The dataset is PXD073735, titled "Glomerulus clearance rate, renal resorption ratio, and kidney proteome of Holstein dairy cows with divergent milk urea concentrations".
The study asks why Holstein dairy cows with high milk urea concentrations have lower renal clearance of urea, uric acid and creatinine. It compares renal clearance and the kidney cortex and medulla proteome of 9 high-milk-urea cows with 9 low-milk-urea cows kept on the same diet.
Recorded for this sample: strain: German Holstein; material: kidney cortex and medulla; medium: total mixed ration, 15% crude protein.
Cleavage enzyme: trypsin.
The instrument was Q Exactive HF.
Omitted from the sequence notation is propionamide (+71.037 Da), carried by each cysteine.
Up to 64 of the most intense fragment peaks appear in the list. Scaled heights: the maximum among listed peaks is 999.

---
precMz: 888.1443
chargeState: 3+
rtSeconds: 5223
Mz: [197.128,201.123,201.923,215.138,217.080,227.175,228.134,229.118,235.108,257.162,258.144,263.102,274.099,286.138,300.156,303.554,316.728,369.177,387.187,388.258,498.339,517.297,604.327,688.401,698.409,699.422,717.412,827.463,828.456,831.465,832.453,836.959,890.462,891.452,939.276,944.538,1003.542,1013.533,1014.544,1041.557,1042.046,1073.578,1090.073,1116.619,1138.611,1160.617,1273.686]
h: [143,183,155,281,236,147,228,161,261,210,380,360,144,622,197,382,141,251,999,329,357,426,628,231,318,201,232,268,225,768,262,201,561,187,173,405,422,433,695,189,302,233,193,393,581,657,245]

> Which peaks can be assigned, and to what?
197.128 int. LT-H2O | 201.123 int. SL | 215.138 int. LT | 217.080 int. SE | 227.175 int. LL | 228.134 int. LN | 229.118 int. DL | 257.162 y(2)-H2O | 258.144 a(3) | 286.138 b(3) | 369.177 b(4)-H2O | 387.187 b(4) | 388.258 y(3) | 517.297 y(4) | 604.327 y(5) | 717.412 y(6) | 831.465 y(7) | 944.538 y(8) | 1041.557 y(19)^2 | 1073.578 y(9) | 1138.611 y(21)^2 | 1160.617 y(10) | 1273.686 y(11)

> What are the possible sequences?
DGLTPPPPSLVSDLLSELNISEIQK [very strong, 99%]

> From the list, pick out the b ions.
b3 and b4.

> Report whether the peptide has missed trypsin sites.
None present.

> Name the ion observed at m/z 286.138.
mz=286.138; ion=b(3); description=the first 3 residues (DGL), charge 1+